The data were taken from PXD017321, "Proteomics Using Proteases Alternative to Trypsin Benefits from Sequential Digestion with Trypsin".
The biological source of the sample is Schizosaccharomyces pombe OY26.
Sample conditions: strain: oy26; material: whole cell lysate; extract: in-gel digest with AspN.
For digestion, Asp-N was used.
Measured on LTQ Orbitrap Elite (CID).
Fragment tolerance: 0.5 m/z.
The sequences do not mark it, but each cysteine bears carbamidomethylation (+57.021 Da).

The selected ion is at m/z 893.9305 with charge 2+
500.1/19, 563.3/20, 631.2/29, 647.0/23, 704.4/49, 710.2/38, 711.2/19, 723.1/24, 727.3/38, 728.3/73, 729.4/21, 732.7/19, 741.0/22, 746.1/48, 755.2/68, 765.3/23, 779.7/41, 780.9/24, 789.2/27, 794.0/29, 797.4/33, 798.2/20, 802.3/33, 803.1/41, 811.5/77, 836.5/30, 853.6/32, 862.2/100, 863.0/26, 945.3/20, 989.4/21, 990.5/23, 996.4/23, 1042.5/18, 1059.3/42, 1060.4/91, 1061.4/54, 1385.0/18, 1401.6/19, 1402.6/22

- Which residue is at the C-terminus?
  F, that is, phenylalanine.

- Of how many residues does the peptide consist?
  16 residues in total.

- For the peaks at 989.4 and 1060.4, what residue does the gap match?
  The separation is 71.0, consistent with alanine (A) at residue mass 71.0.

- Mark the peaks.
  631.2 is y5, 728.3 is y6, 989.4 is y8, 1060.4 is y9, 1401.6 is y12, 765.3 is y13++, 836.5 is y15++, 500.1 is b5, 727.3 is b7, 945.3 is b9, 1059.3 is b10, 704.4 is b13++, 811.5 is b15++, 710.2 is b7-NH3, 1042.5 is b10-NH3 or y9-H2O, 711.2 is b7-NH3 iso1, 729.4 is y6 iso1, 1061.4 is y9 iso1

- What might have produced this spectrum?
  DAAKNQVAM(+15.99)NPHNTIF
Reliability: 99%

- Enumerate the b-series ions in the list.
  b5, b7, b9, b10, b13 and b15.

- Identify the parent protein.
  Probable heat shock protein ssa1 (ssa1, Q10265), residues 51 to 66; number of other genes with the same peptide: 1.

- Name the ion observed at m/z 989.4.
  The peak at m/z 989.4 is the ion y8, which here means the last 8 residues (MNPHNTIF), charge 1+.

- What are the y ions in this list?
  y5, y6, y8, y9, y12, y13 and y15.